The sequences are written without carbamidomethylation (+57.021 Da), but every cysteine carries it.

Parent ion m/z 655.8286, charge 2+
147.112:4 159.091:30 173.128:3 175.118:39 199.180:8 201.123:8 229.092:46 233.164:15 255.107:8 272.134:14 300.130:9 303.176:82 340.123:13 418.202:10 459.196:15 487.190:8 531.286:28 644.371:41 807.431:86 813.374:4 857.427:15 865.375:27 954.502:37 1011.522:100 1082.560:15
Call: GGNAGFYLLDGAR [high, 99%]
Elemental formula: C58H87N17O18
Mass error: +0.9 ppm
Bonds covered: 9 of 12
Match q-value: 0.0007
Precursor neutral mass: 1309.643 Da
Order not fixed by the main ion series: G1-N3, G11-A12
Peak labels:
147.112 4 ?
159.091 30 ?
173.128 3 ?
175.118 39 y1
199.180 8 ?
201.123 8 ?
229.092 46 b3
233.164 15 ?
255.107 8 ?
272.134 14 a4
300.130 9 b4
303.176 82 y3
340.123 13 b5-17
418.202 10 y4
459.196 15 ?
487.190 8 b6-17
531.286 28 y5
644.371 41 y6
807.431 86 y7
813.374 4 ?
857.427 15 ?
865.375 27 ?
954.502 37 y8
1011.522 100 y9
1082.560 15 y10

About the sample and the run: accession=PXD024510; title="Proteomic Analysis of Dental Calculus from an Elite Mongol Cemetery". Shotgun palaeoproteomics of ancient human dental calculus from Mongol-era elite individuals in permafrost burials was used to detect dietary proteins, especially milk proteins from yak, horse, cattle and sheep/goat. Calculus from 11 adult individuals was analysed, one run per individual, with no experimental groups. Recorded for this sample: organism: Homo sapiens; material: dental calculus (archaeological); extract: SP3 protein extraction, trypsin digest. Proteolysis: trypsin.